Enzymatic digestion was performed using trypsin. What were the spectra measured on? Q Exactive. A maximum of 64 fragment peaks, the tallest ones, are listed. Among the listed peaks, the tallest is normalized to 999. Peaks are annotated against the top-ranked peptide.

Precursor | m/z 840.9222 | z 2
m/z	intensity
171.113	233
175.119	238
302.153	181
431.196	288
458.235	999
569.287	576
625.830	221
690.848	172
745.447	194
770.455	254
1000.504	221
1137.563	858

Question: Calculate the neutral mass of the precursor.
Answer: 1679.830 Da, found by subtracting 1.00728 from the m/z and multiplying the difference by 2.

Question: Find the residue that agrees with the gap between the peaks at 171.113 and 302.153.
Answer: The two peaks differ by 131.040; this matches methionine (M), residue mass 131.040.

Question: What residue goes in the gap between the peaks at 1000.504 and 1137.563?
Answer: A difference of 137.059 is observed; it matches histidine (H), residue mass 137.059.

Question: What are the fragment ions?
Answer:
ion	m/z
y1+ +R	175.119
y4+ +PGE	458.235
y7+ +ALK	770.455
y9+ +DD	1000.504
y10+ +H	1137.563
y10++	569.287
y11++ +I	625.830
b2+ +AV	171.113
b3+ +M	302.153
b4+ +E	431.196

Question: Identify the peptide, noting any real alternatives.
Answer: AVMEIHDDALKPGER (very high, 99%)

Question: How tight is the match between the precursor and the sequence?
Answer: Computed m/z 840.9223, giving -0.2 ppm error.

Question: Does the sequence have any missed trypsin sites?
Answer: No missed cleavages.

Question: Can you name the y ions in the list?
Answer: y1, y4, y7, y9, y10 and y11.

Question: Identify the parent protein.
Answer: Adenine phosphoribosyltransferase (apt, A1B843), residues 111 to 125.